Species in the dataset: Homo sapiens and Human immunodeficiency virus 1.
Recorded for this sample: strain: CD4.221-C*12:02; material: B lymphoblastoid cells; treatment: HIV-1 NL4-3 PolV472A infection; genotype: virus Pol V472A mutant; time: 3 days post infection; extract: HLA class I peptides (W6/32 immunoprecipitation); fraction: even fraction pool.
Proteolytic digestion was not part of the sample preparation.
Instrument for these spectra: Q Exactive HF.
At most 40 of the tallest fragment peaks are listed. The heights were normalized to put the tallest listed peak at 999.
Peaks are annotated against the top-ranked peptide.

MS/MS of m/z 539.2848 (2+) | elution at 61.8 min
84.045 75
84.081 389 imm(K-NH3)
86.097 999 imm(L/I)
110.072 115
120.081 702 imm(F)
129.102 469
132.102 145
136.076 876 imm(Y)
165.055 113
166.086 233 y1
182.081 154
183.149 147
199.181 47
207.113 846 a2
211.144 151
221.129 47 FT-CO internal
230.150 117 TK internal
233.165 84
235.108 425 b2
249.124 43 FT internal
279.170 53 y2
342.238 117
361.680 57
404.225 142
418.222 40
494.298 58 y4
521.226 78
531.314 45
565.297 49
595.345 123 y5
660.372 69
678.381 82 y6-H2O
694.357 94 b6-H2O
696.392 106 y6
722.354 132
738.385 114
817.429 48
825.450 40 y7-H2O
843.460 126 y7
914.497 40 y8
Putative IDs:
1) YAFTTKSLF	confident
Molecular formula: C53H76N10O14; Error: +0.7 ppm; Matched intensity: 69%; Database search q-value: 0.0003; Organism: Homo sapiens; Observed mass: 1076.555 Da; Residues whose order the peaks leave open: K6-S7